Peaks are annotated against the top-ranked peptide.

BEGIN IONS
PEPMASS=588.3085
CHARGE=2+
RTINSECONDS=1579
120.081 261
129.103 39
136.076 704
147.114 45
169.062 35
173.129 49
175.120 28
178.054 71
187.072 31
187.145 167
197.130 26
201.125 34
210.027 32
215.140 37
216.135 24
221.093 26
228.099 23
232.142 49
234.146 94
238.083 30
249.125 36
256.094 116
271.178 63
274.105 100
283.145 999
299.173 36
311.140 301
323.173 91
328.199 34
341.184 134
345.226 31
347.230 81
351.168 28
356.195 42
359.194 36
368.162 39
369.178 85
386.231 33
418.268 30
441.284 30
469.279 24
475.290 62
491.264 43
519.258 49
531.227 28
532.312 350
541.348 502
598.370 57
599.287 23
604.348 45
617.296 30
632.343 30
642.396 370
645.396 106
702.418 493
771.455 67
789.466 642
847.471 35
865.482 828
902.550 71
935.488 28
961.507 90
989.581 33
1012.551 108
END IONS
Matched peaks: imm F = 120.081 | y1-H2O = 129.103 | imm Y = 136.076 | y1 = 147.114 | internal LS-CO = 173.129 | internal LS = 201.125 | y2-H2O = 216.135 | internal YG = 221.093 | y2 = 234.146 | a2 = 283.145 | internal IGGA = 299.173 | b2 = 311.140 | y3 = 347.230 | internal FYG = 368.162 | y4 = 418.268 | y5 = 475.290 | b4 = 531.227 | y6 = 532.312 | y7 = 645.396 | y8 = 702.418 | y9-H2O = 847.471 | y9 = 865.482 | y10 = 1012.551
Ranked matches:
* YFYGIGGALSK	99%
Mods: none | Formula: C57H82N12O15 | Monoisotopic mass: 1174.6023 Da | Mass error: +0.2 ppm | Intensity explained: 58% | Bond coverage: 10 of 10 | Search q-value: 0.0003 | Protein match: Small ribosomal subunit protein uS13 (rpsM, Q1Q172)

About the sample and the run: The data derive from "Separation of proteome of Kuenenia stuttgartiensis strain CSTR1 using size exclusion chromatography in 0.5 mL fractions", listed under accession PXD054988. This one is from Candidatus Kuenenia stuttgartensis. Recorded for this sample: run type: fraction series; strain: CSTR1; material: cell extract; extract: size exclusion fraction F4 (0.5 mL); fraction: F4. Protein cleavage by trypsin. Fragment spectra were generated by HCD and measured on Orbitrap Fusion.